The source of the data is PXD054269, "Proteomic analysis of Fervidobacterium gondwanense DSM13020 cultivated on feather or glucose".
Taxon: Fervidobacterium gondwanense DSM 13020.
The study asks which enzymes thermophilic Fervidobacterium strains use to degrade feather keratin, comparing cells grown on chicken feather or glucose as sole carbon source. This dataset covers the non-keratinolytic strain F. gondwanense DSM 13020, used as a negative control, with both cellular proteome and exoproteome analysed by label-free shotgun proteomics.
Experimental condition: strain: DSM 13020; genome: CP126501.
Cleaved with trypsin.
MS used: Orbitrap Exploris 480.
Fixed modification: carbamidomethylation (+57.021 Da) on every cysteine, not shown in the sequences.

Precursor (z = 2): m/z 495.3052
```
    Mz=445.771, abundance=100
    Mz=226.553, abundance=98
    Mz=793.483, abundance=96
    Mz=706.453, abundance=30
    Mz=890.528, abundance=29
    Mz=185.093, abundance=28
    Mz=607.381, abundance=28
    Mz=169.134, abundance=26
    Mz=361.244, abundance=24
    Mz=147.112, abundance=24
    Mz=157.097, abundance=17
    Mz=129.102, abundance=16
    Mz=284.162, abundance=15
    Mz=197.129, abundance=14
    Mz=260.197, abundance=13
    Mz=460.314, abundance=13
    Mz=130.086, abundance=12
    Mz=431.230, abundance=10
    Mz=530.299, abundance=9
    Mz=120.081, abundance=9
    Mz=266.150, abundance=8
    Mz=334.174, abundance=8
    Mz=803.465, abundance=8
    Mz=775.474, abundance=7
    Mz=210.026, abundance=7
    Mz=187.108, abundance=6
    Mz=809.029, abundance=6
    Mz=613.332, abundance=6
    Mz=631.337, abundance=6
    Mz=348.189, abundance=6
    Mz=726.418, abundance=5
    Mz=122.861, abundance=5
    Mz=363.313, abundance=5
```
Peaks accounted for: 120.081 -> imm(F), 129.102 -> y1-H2O, 130.086 -> y1-NH3, 147.112 -> y1, 157.097 -> PS-CO internal, 169.134 -> a2, 185.093 -> PS internal, 187.108 -> SV internal, 197.129 -> b2, 260.197 -> y2, 266.150 -> b3-H2O, 284.162 -> b3, 334.174 -> SVF internal, 361.244 -> y3, 431.230 -> PSVF internal, 445.771 -> y8^2, 460.314 -> y4, 530.299 -> b5, 607.381 -> y5, 706.453 -> y6, 775.474 -> y7-H2O, 793.483 -> y7, 890.528 -> y8
Possible identities: {"VPSVFVTLK": "99%"}
Monoisotopic mass: 988.5957 Da
Precursor mass error: +0.1 ppm
Organism: Fervidobacterium gondwanense
Stretches of unproven order: none